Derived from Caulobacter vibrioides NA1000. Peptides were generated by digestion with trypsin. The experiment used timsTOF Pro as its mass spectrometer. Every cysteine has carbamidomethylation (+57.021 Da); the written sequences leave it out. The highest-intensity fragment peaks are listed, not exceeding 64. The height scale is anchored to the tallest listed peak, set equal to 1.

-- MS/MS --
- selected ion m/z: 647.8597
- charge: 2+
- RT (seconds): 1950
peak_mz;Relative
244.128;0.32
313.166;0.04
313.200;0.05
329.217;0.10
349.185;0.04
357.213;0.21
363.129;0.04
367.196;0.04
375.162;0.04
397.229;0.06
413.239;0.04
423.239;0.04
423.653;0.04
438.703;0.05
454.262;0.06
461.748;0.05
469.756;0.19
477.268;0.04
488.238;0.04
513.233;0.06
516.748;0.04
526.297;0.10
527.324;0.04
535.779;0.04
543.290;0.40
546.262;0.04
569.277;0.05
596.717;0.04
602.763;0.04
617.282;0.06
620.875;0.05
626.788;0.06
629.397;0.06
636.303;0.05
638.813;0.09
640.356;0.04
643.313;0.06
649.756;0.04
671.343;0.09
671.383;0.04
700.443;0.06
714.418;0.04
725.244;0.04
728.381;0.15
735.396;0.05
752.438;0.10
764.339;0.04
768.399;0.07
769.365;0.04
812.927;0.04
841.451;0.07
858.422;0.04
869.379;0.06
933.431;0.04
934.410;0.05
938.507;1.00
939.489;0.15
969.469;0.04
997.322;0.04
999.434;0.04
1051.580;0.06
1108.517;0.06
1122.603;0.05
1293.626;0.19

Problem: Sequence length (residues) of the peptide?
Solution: It has 13 residues.

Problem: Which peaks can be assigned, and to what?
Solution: {"543.29": "y5", "671.34": "y6 +Q", "728.38": "y7 +G", "841.45": "y8 +L", "938.51": "y9 +P", "469.76": "y9++", "1051.58": "y10 +L", "526.30": "y10++", "244.13": "b3 +TAA", "357.21": "b4 +L", "454.26": "b5 +P", "752.44": "b8 +LGQ", "735.40": "b8-NH3", "329.22": "a4", "313.20": "internal GRV"}

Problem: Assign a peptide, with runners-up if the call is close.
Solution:
1. TAALPLGQPGRVD [high]

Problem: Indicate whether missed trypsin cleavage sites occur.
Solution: n = 1; after R11.

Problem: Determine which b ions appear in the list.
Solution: b3, b4, b5 and b8.